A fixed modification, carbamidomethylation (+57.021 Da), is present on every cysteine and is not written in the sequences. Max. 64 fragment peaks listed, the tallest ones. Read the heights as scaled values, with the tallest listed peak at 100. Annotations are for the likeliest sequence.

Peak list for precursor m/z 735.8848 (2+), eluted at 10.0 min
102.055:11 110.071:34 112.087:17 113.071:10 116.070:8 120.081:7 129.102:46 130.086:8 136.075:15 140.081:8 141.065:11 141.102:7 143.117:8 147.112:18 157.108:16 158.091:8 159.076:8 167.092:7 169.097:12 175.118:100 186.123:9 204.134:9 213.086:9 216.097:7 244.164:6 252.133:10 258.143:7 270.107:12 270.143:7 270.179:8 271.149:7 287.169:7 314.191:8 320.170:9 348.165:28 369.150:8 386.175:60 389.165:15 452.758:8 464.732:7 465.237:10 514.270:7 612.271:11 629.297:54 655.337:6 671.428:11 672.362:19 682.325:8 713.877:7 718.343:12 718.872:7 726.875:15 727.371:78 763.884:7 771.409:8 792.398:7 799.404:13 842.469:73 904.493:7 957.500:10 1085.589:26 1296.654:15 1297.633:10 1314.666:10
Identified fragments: {"y1": 175.118, "prec-NH3++": 727.371, "y8": 842.469, "b3": 386.175, "b5": 629.297, "y10": 1085.589, "y6": 672.362, "imm R-NH3": 112.087, "y1-H2O": 157.108, "prec-H2O++": 726.875, "b12": 1296.654, "b7": 799.404, "internal PA": 169.097, "b5-NH3": 612.271, "imm E": 102.055, "y12": 1314.666, "internal PAT-H2O": 252.133, "y12-NH3": 1297.633, "y9": 957.500, "y1-NH3": 158.091, "a7": 771.409, "b3-NH3": 369.150, "b2": 271.149, "b4": 514.270, "internal PAT": 270.143, "internal PA-CO": 141.102, "y6-NH3": 655.337}
Peptide call: RNDKDGIPATVER
Probability correct: 99%
Error: -2.5 ppm | Explained intensity: 60% | Bonds covered: 7 of 12 | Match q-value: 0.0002 | Neutral mass: 1469.755 Da

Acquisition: Digestion of the proteins employed trypsin. Measured on Q Exactive HF (HCD).